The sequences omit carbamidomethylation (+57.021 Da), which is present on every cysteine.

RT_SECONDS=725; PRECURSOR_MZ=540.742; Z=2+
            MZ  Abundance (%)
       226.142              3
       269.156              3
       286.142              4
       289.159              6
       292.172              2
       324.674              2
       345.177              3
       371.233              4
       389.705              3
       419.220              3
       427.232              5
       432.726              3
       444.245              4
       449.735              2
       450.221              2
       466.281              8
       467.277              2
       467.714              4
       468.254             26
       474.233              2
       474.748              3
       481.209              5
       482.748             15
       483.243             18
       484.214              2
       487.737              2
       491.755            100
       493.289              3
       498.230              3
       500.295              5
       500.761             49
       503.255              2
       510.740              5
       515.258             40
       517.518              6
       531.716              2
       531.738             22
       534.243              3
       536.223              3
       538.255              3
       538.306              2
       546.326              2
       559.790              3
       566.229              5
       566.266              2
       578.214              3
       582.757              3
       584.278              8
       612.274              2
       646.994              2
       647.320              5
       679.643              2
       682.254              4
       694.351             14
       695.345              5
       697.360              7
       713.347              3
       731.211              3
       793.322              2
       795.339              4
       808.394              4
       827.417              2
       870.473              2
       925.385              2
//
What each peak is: 289.159 (y2) | 371.233 (a3) | 427.232 (y7-H3PO4²⁺) | 467.714 (y7-NH3²⁺) | 468.254 (b4-H3PO4) | 491.755 (precursor-H3PO4²⁺) | 498.230 (y4-NH3) | 515.258 (y4) | 531.738 (precursor-H2O²⁺) | 534.243 (internal RLS[Phospho]P) | 566.229 (b4) | 584.278 (y5-H3PO4) | 682.254 (y5) | 694.351 (b6-H3PO4) | 697.360 (y6-H3PO4) | 795.339 (y6) | 808.394 (b7-H3PO4)
Top candidate: ERLS[Phospho]PENR
Assignment confidence: 0.99
Modifications: phosphorylation on S4 | Backbone bonds with an ion: 4 of 7 | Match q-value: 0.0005 | Source protein: Centrosomal protein kizuna (KIZ, Q2M2Z5)

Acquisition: The sample material stems from Homo sapiens. Protease used: trypsin. Recorded on autoflex.